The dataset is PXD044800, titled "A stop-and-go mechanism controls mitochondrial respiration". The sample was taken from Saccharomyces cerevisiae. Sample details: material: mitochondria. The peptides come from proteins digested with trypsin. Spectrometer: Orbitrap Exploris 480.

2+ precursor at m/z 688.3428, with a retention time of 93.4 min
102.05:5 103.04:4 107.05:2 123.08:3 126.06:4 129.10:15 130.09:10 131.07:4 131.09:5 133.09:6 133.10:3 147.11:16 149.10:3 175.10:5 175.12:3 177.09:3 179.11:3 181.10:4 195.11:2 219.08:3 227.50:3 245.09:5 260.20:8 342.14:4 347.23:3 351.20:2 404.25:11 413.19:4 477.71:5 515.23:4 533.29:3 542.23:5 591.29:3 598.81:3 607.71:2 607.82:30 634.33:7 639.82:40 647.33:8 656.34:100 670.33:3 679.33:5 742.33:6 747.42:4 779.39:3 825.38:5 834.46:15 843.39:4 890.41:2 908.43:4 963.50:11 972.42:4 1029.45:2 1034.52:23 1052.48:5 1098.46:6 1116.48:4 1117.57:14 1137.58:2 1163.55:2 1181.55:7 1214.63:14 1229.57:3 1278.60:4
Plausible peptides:
- PPM[Oxidation]AESLTEGSLK | confident
Chemical formula: C58H98N14O22S
Calculated mass: 1374.6701 Da
Matched intensity: 83%
Cleavages seen: 12 of 12
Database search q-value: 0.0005
Protein: Dihydrolipoyllysine-residue succinyltransferase component of 2-oxoglutarate dehydrogenase complex, mitochondrial (KGD2, P19262)
Precursor neutral mass: 1374.671 Da
Peak annotations: 102.05 = imm E; 129.10 = y1-H2O+; 130.09 = y1-NH3+; 147.11 = y1+; 195.11 = b2+; 219.08 = internal-M[Oxidation]A; 245.09 = internal-PM[Oxidation]; 260.20 = y2+; 342.14 = b3+; 347.23 = y3+; 404.25 = y4+; 413.19 = b4+; 533.29 = y5+; 542.23 = b5+; 591.29 = y11++; 607.82 = y12-CH4SO++; 634.33 = y6+; 639.82 = y12++; 656.34 = p-CH4SO++; 679.33 = p-H2O++; 742.33 = b7+; 747.42 = y7+; 779.39 = b8-CH4SO+; 825.38 = b8-H2O+; 834.46 = y8+; 843.39 = b8+; 908.43 = b9-CH4SO+; 963.50 = y9+; 972.42 = b9+; 1029.45 = b10+; 1034.52 = y10+; 1052.48 = b11-CH4SO+; 1098.46 = b11-H2O+; 1116.48 = b11+; 1117.57 = y11-CH4SO+; 1163.55 = y11-H2O+; 1181.55 = y11+; 1214.63 = y12-CH4SO+; 1229.57 = b12+; 1278.60 = y12+